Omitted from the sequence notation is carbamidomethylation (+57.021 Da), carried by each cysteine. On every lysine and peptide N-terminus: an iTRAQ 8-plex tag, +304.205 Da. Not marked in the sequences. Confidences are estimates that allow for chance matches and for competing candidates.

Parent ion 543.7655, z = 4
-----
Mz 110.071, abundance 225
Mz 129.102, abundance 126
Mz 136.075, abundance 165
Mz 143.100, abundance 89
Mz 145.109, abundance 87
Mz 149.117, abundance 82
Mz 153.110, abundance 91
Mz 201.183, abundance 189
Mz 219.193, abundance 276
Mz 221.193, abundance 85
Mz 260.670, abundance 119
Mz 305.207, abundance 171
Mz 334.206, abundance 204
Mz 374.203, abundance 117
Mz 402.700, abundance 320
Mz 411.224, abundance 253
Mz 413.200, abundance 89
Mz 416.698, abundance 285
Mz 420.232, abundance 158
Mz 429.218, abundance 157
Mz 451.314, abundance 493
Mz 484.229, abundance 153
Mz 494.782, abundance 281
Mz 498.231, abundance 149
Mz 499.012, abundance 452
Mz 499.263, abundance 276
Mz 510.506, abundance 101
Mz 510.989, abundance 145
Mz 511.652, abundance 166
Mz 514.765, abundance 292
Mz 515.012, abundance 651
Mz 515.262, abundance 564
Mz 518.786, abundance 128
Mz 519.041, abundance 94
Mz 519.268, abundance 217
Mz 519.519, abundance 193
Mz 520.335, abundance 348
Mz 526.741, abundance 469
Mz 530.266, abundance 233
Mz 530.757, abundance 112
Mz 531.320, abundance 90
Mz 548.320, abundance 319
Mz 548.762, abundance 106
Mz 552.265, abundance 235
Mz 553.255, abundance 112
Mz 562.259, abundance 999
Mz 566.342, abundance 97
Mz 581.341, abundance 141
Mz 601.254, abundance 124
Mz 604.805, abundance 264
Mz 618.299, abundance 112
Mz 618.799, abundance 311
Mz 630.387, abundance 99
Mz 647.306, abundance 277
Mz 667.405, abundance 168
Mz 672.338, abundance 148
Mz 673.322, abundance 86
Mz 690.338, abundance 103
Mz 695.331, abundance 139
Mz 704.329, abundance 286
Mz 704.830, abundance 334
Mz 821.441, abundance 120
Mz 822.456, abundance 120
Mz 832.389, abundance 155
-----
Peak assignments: y1 +K at 451.314 | b1 +D at 420.232 | b4 +GM[Oxidation]A at 695.331 | b5 +H at 832.389 | b5^2 at 416.698 | b6^2 +Y at 498.231 | b7^2 +G at 526.741 | b8^2 +A at 562.259 | b9^2 +I at 618.799 | b10^2 +G at 647.306 | b11^2 +N at 704.329 | y2-98 at 520.335 | y2-98^2 at 260.670 | y3-98 at 667.405 | y3-98^2 at 334.206 | y7-17^2 at 552.265 | b8-18^2 at 553.255 | prec-98^4 at 519.268 | immonium H at 110.071 | immonium Y at 136.075 | prec-98^4+i at 519.519 | b11^2+i at 704.830
Peptide: DGM[Oxidation]AHYGAIGNFS[Phospho]K, 0.99
Mods: oxidation on M3 and phosphorylation on S13 | Chemical formula: C78[13C]14H143N24[15N]2O30PS | Mass error: -0.1 ppm | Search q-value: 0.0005 | Source protein: Sodium/calcium exchanger membrane region domain-containing protein (PHATRDRAFT_bd1680, B7S441) | Location: 193-206

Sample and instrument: Organism(s): Phaeodactylum tricornutum. Experimental condition: material: cells. The digest was prepared with trypsin. The instrument used was LTQ Orbitrap Velos.